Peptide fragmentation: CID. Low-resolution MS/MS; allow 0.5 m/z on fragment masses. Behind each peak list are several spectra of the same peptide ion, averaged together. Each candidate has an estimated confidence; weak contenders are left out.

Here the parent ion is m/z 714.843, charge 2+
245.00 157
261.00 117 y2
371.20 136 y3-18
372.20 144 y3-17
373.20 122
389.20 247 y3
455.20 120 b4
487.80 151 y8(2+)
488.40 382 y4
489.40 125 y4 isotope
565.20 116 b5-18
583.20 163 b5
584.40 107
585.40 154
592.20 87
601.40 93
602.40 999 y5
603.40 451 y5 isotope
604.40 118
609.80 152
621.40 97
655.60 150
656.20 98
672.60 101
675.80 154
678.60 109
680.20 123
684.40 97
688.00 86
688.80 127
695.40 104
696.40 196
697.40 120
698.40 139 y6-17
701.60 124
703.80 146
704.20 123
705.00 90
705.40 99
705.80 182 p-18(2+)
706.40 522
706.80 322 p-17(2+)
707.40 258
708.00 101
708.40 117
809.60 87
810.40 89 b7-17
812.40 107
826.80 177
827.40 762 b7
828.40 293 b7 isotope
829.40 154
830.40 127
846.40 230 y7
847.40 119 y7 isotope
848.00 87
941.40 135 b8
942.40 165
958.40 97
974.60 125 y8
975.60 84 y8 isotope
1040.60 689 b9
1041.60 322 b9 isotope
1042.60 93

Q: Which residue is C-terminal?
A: K, lysine.

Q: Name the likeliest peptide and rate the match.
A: E[Glu->pyro-Glu]VDEQMLNVQNK
Probability: 99%